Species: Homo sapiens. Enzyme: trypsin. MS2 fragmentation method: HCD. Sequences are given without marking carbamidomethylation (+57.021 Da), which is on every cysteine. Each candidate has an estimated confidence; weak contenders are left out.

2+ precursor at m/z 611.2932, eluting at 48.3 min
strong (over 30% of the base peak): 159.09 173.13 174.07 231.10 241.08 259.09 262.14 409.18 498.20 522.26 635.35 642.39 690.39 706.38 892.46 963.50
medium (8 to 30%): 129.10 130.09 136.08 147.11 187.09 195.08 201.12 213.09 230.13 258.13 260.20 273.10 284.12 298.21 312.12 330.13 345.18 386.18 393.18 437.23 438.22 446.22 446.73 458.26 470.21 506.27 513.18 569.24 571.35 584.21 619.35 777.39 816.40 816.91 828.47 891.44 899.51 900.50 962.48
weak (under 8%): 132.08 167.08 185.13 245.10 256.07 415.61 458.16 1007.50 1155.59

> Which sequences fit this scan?
1) EEAWALLM(ox)DK 90%

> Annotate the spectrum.
y1-H2O: 129.10
y1-NH3: 130.09
y1: 147.11
immonium W: 159.09
int AL: 185.13
int AW-CO: 230.13
a2: 231.10
b2-H2O: 241.08
int AW: 258.13
b2: 259.09
y2: 262.14
int ALL: 298.21
b3-H2O: 312.12
b3: 330.13
y3-CH4SO: 345.18
y3: 409.18
y7-NH3^2+: 438.22
y4-CH4SO: 458.26
b4-H2O: 498.20
y4: 522.26
b5-H2O: 569.24
y5-CH4SO: 571.35
y5: 635.35
y6-CH4SO: 642.39
y6: 706.38
y7-CH4SO: 828.47
y7: 892.46
y8-CH4SO: 899.51
y8: 963.50

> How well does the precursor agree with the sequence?
Theoretical m/z = 611.2946, thus error = -2.4 ppm.